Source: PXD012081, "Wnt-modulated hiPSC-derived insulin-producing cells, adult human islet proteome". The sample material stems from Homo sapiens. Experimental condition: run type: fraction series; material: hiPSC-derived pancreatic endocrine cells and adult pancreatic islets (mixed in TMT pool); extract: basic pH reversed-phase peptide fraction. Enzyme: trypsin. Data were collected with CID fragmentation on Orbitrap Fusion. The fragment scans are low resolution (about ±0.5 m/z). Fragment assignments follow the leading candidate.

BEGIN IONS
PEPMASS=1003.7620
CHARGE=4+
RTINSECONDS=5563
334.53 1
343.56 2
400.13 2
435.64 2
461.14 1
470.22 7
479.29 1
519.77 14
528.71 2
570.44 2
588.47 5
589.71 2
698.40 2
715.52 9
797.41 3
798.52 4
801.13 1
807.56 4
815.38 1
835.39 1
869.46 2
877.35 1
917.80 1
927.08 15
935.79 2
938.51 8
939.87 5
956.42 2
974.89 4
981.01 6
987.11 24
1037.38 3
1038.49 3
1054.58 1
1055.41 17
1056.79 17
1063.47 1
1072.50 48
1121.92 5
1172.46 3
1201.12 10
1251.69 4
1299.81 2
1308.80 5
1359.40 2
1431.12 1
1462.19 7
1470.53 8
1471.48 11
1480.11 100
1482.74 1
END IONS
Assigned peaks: 1121.92 [y16^2+] | 1172.46 [y17^2+ +T] | 1072.50 [y27^3+] | 588.47 [b4] | 798.52 [b6 +PI] | 1055.41 [b9 +ASV] | 938.51 [b8-H2O]
Proposed peptide: (+229.16)-TVGTPIASVPGSTNTGTVPGSEK(+229.16)DSDSM(+15.99)ETEEK(+229.16) (good)
Mods: a TMT 6/10/11-plex tag on the N-terminus, a TMT 6/10/11-plex tag on K23, oxidation on M28 and a TMT 6/10/11-plex tag on K33
Theoretical neutral mass: 4011.0087 Da
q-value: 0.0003
Source protein: 26S proteasome non-ATPase regulatory subunit 1 (PSMD1, Q99460)
Neutral mass: 4011.019 Da
Residues the ladder does not order: T1-T4, P5-I6, A7-V9, P10-G16, V18-K33